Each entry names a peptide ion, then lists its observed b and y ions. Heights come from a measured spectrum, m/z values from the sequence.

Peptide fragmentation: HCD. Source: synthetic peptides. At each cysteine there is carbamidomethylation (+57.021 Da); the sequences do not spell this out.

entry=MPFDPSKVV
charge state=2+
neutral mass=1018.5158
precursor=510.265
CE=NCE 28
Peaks
	118.086:15.2 = y1
	217.155:24.4 = y2
	229.101:11.0 = b2
	376.169:10.1 = b3
	402.191:6.7 = b7²⁺
	444.745:100.0 = y8²⁺
	451.726:24.8 = b8²⁺
	491.196:27.4 = b4
	529.334:50.4 = y5
	644.361:19.2 = y6
	675.281:12.0 = b6
	791.430:28.7 = y7
	803.376:40.4 = b7
	888.483:42.5 = y8
	902.444:11.8 = b8
//

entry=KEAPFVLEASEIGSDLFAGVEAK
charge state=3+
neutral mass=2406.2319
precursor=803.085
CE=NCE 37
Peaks
	147.113:32.5 = y1
	218.150:32.6 = y2
	258.145:15.1 = b2
	329.182:51.9 = b3
	347.193:40.5 = y3
	446.261:16.7 = y4
	457.753:14.2 = b8²⁺
	503.282:82.0 = y5
	573.303:24.7 = b5
	574.320:72.2 = y6
	672.372:100.0 = b6
	721.388:56.8 = y7
	785.456:52.9 = b7
	834.472:32.4 = y8
	914.498:37.2 = b8
	949.499:15.5 = y9
	985.535:19.8 = b9
	1036.531:39.2 = y10
	1072.567:20.6 = b10
	1075.554:18.4 = y21²⁺
	1093.552:93.8 = y11
	1095.552:24.4 = b21²⁺
	1201.610:53.8 = b11
	1206.636:23.1 = y12
	1314.694:12.1 = b12
//

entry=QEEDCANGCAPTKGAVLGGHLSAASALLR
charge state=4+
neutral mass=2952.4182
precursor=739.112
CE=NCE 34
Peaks
	175.119:35.6 = y1
	258.108:9.6 = b2
	288.203:3.5 = y2
	387.151:4.7 = b3
	401.287:3.2 = y3
	472.324:3.7 = y4
	502.178:6.9 = b4
	519.806:14.7 = y10²⁺
	548.317:4.7 = y11²⁺
	559.356:13.8 = y5
	576.828:10.1 = y12²⁺
	607.023:12.0 = y19³⁺
	630.393:22.4 = y6
	630.702:4.7 = y20³⁺
	633.370:8.5 = y13²⁺
	684.046:5.3 = y21³⁺
	701.430:24.2 = y7
	703.053:17.2 = y22³⁺
	741.067:17.3 = y23³⁺
	746.933:22.6 = y16²⁺
	764.746:9.1 = y24³⁺
	788.462:100.0 = y8
	810.981:8.2 = y17²⁺
	818.090:5.5 = y25³⁺
	856.432:9.8 = y26³⁺
	899.446:8.4 = y27³⁺
	910.031:30.1 = y19²⁺
	1054.076:6.0 = y22²⁺
	1111.097:6.0 = y23²⁺
	1265.732:7.7 = y13
//

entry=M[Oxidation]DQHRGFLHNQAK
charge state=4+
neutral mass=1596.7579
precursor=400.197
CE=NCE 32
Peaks
	147.113:100.0 = y1
	218.150:41.8 = y2
	230.629:8.2 = y4²⁺
	263.070:10.2 = b2
	299.159:30.3 = y5²⁺
	346.208:14.6 = y3
	355.701:6.7 = y6²⁺
	357.533:14.5 = y9³⁺
	380.179:10.8 = b9³⁺
	403.220:26.3 = y10³⁺
	445.906:13.8 = y11³⁺
	457.746:7.0 = y8²⁺
	460.251:63.2 = y4
	484.248:17.1 = y12³⁺
	501.235:20.5 = b8²⁺
	597.310:30.1 = y5
	604.326:16.8 = y10²⁺
	668.355:6.4 = y11²⁺
//

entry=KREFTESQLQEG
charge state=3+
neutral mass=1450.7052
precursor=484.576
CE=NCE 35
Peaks
	205.082:16.7 = y2
	285.203:4.5 = b2
	331.685:2.3 = b5²⁺
	333.140:2.6 = y3
	396.206:15.0 = b6²⁺
	414.246:3.1 = b3
	439.722:28.9 = b7²⁺
	503.751:100.0 = b8²⁺
	560.293:35.9 = b9²⁺
	561.314:9.9 = b4
	624.323:9.0 = b10²⁺
	662.362:5.5 = b5
	791.405:21.5 = b6
	878.437:10.4 = b7
	1006.495:30.2 = b8
	1119.579:8.0 = b9
//

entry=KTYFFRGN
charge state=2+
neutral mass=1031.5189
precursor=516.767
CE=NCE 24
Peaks
	133.061:17.8 = y1
	230.150:14.5 = b2
	422.229:4.6 = b6²⁺
	493.252:6.2 = y4
	640.320:24.8 = y5
	803.383:64.9 = y6
	904.431:100.0 = y7
//

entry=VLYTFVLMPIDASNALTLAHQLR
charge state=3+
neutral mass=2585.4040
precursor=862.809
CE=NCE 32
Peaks
	175.119:6.1 = y1
	213.160:43.6 = b2
	288.203:8.7 = y2
	376.223:7.2 = b3
	416.262:4.7 = y3
	477.271:8.5 = b4
	553.320:10.3 = y4
	624.339:23.4 = b5
	624.358:23.4 = y5
	705.378:18.6 = y13²⁺
	723.408:9.0 = b6
	737.442:10.6 = y6
	761.920:4.3 = y14²⁺
	810.447:100.0 = y15²⁺
	836.492:3.5 = b7
	838.489:17.4 = y7
	875.967:37.1 = y16²⁺
	932.509:15.1 = y17²⁺
	951.573:14.1 = y8
	982.043:7.6 = y18²⁺
	1022.611:7.8 = y9
	1055.578:3.6 = y19²⁺
	1136.653:9.1 = y10
	1223.686:13.5 = y11
	1294.723:12.5 = y12
	1409.750:28.6 = y13
	1522.834:8.1 = y14
	1619.886:35.3 = y15
	1750.927:7.1 = y16
//

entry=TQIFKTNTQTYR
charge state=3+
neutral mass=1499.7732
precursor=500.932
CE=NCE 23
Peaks
	175.119:1.7 = y1
	220.119:0.3 = y3²⁺
	230.114:71.6 = b2
	284.148:0.7 = y4²⁺
	334.672:2.2 = y5²⁺
	338.182:1.8 = y2
	343.198:7.3 = b3
	360.208:0.1 = b6²⁺
	391.693:0.2 = y6²⁺
	417.229:0.7 = b7²⁺
	439.230:8.1 = y3
	442.217:0.6 = y7²⁺
	467.753:0.9 = b8²⁺
	506.265:16.6 = y8²⁺
	531.783:0.5 = b9²⁺
	567.289:4.4 = y4
	579.799:42.7 = y9²⁺
	582.306:0.2 = b10²⁺
	636.341:100.0 = y10²⁺
	668.336:2.1 = y5
	700.370:3.7 = y11²⁺
	719.409:0.2 = b6
	782.379:1.8 = y6
	833.452:0.7 = b7
	883.427:5.3 = y7
	934.499:0.3 = b8
	1011.522:1.9 = y8
	1158.590:0.3 = y9
//

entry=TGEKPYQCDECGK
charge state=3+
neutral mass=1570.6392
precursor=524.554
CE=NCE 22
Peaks
	159.076:34.1 = b2
	288.119:10.9 = b3
	384.636:16.6 = y6²⁺
	402.698:66.6 = b7²⁺
	448.665:15.4 = y7²⁺
	493.208:23.9 = y4
	608.234:36.0 = y5
	642.771:34.1 = y10²⁺
	707.292:56.0 = y11²⁺
	735.803:100.0 = y12²⁺
	768.265:88.1 = y6
//

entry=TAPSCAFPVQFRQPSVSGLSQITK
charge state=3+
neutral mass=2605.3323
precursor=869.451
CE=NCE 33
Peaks
	147.113:9.6 = y1
	173.092:14.8 = b2
	248.160:31.8 = y2
	270.145:1.8 = b3
	357.177:1.2 = b4
	361.245:14.2 = y3
	489.303:4.6 = y4
	517.208:2.5 = b5
	558.817:1.4 = y11²⁺
	576.335:12.0 = y5
	588.245:1.5 = b6
	689.419:1.6 = y6
	700.896:5.7 = y13²⁺
	735.313:1.5 = b7
	746.441:5.1 = y7
	774.431:8.9 = y14²⁺
	833.473:9.6 = y8
	838.460:8.6 = y15²⁺
	887.994:5.0 = y16²⁺
	932.541:2.3 = y9
	936.521:100.0 = y17²⁺
	1010.055:30.5 = y18²⁺
	1019.573:1.9 = y10
	1045.573:19.9 = y19²⁺
	1116.626:8.3 = y11
	1125.589:15.0 = y20²⁺
	1169.105:19.2 = y21²⁺
	1217.631:9.8 = y22²⁺
	1244.684:1.5 = y12
	1400.786:2.1 = y13
	1547.854:1.3 = y14
	1675.913:1.3 = y15
	1872.034:1.8 = y17
//

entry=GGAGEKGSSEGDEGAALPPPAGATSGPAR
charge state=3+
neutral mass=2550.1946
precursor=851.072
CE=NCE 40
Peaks
	175.119:17.3 = y1
	186.087:8.1 = b3
	243.109:4.8 = b4
	372.151:3.5 = b5
	400.230:2.8 = y4
	442.733:21.7 = y10²⁺
	487.262:4.6 = y5
	491.259:62.0 = y11²⁺
	500.246:3.1 = b6
	516.715:6.2 = b12²⁺
	539.786:14.4 = y12²⁺
	557.268:3.2 = b7
	588.310:6.2 = y6
	609.747:3.3 = b14²⁺
	644.300:4.4 = b8
	659.347:3.8 = y7
	716.369:15.8 = y8
	787.406:20.9 = y9
	860.374:3.5 = b10
	884.458:46.6 = y10
	981.511:32.5 = y11
	1032.423:8.2 = b12
	1078.564:100.0 = y12
	1218.487:4.9 = b14
	1360.561:5.2 = b16
//

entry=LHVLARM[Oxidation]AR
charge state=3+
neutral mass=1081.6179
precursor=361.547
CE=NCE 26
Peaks
	175.119:3.7 = y1
	197.099:0.1 = y3²⁺
	246.156:2.4 = y2
	251.150:44.0 = b2
	275.150:0.2 = y4²⁺
	310.668:2.2 = y5²⁺
	345.724:0.6 = b6²⁺
	350.219:6.2 = b3
	367.211:21.3 = y6²⁺
	393.191:1.4 = y3
	416.745:100.0 = y7²⁺
	419.242:0.3 = b7²⁺
	454.760:0.1 = b8²⁺
	463.303:0.6 = b4
	485.274:33.2 = y8²⁺
	534.340:0.4 = b5
	733.414:0.3 = y6
//

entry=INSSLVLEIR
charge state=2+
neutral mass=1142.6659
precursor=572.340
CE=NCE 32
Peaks
	175.119:12.9 = y1
	228.134:50.4 = b2
	288.203:31.7 = y2
	315.166:11.2 = b3
	315.203:0.7 = y5²⁺
	371.745:0.6 = y6²⁺
	402.198:5.7 = b4
	417.246:17.2 = y3
	515.282:1.9 = b5
	515.798:0.3 = y9²⁺
	530.330:52.3 = y4
	614.351:0.9 = b6
	629.398:70.1 = y5
	742.482:40.4 = y6
	829.514:37.1 = y7
	856.477:0.3 = b8
	916.546:100.0 = y8
	1030.589:38.0 = y9
//